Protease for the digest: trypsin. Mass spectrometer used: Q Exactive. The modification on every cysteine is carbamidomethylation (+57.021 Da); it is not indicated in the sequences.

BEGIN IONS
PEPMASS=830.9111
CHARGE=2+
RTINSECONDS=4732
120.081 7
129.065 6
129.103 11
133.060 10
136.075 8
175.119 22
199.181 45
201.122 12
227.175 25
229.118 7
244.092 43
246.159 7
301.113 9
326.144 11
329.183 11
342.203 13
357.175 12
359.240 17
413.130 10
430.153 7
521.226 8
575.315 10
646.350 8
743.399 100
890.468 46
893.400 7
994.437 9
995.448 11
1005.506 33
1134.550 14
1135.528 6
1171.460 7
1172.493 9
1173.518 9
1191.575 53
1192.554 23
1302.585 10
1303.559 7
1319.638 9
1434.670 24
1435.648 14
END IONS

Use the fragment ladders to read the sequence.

For precursor m/z 830.9111 and charge 2+: neutral mass 1659.808 Da.

y-ion series, C-terminus onward, starting at 19.018 (water plus a proton):
y1 175.119: +156.101 = R
y2 246.159: +71.040 = A
y3 359.240: +113.081 = L/I
y5 575.315: +216.075 = maybe D + T, or E + S; order not shown
y6 646.350: +71.035 = A
y7 743.399: +97.049 = P
y8 890.468: +147.069 = F
y9 1005.506: +115.038 = D
y10 1134.550: +129.044 = E
y11 1191.575: +57.025 = G
y12 1319.638: +128.063 = Q
y13 1434.670: +115.032 = D
Delta mass, final y ion to intact peptide (MH+): 226.14 = a gap that this step does not resolve

For the b series, read from the N-terminus and start from a proton (1.007):
b2 227.175: +226.168 = possibly L/I + L/I
b3 342.203: +115.028 = D
b 1302.585: +960.382 = a gap that this step does not resolve
From the final b ion to the whole peptide (MH+ minus water): 340.22 = a gap that this step does not resolve

Partial sequence: [226.168]DQGEDFPA[216.075]LAR. L stands for leucine or isoleucine, which have the same mass.

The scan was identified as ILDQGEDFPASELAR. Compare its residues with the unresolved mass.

IL weighs 226.168, for the gap of 226.168.
SE weighs 216.075, for the gap of 216.075.
The whole peptide comes to 1659.810 Da, against 1659.808 measured.

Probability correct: 0.99
Interpreted peaks:
| m/z | ion |
|---|---|
| 743.399 | y7 |
| 1191.575 | y11 |
| 890.468 | y8 |
| 199.181 | a2 |
| 244.092 | internal DQ |
| 1005.506 | y9 |
| 227.175 | b2 |
| 1434.670 | y13 |
| 175.119 | y1 |
| 359.240 | y3 |
| 1134.550 | y10 |
| 342.203 | b3 |
| 201.122 | internal LD-CO |
| 357.175 | internal LDQ |
| 1302.585 | b12 |
| 575.315 | y5 |
| 1319.638 | y12 |
| 301.113 | internal DQG |
| 646.350 | y6 |
| 229.118 | internal LD |
| 120.081 | immonium F |
| 246.159 | y2 |